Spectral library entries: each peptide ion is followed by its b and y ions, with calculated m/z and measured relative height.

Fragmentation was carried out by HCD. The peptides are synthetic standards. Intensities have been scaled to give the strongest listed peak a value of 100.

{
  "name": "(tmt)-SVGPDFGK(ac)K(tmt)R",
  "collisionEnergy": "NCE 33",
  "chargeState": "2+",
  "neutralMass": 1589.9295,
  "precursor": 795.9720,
  "ms2": {"175.119": [42, "y1"], "317.202": [63, "b1"], "416.271": [47, "b2"], "453.790": [67, "y5^2"], "473.292": [24, "b3"], "532.377": [4, "y2"], "559.830": [9, "y7^2"], "588.340": [17, "y8^2"], "637.875": [16, "y9^2"], "685.372": [95, "b5"], "708.916": [15, "b9^2"], "759.504": [7, "y4"], "832.440": [5, "b6"], "906.572": [100, "y5"], "1059.567": [6, "b8"], "1118.652": [15, "y7"], "1175.673": [32, "y8"], "1274.742": [14, "y9"]}
}

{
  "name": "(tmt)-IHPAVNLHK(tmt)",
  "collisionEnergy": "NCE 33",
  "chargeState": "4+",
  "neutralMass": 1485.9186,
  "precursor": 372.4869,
  "ms2": {"240.660": [5, "b2^2"], "257.171": [32, "y2^2"], "289.187": [4, "b3^2"], "313.713": [7, "y3^2"], "324.705": [24, "b4^2"], "336.545": [24, "y7^3"], "343.254": [63, "b1"], "370.734": [16, "y4^2"], "374.239": [13, "b5^2"], "376.276": [100, "y1"], "420.269": [16, "y5^2"], "431.261": [21, "b6^2"], "455.787": [32, "y6^2"], "480.313": [50, "b2"], "487.803": [4, "b7^2"], "504.314": [11, "y7^2"], "513.335": [46, "y2"], "626.419": [5, "y3"], "740.462": [6, "y4"]}
}

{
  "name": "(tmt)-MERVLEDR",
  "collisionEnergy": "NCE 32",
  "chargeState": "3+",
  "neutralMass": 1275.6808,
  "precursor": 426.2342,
  "ms2": {"175.119": [100, "y1"], "266.640": [4, "y4^2"], "290.146": [38, "y2"], "323.681": [31, "b3^2"], "361.211": [10, "b1"], "373.215": [6, "b4^2"], "394.225": [19, "y6^2"], "419.188": [26, "y3"], "429.757": [8, "b5^2"], "458.746": [5, "y7^2"], "490.253": [21, "b2"], "494.278": [37, "b6^2"], "532.273": [35, "y4"], "551.792": [62, "b7^2"], "631.341": [22, "y5"]}
}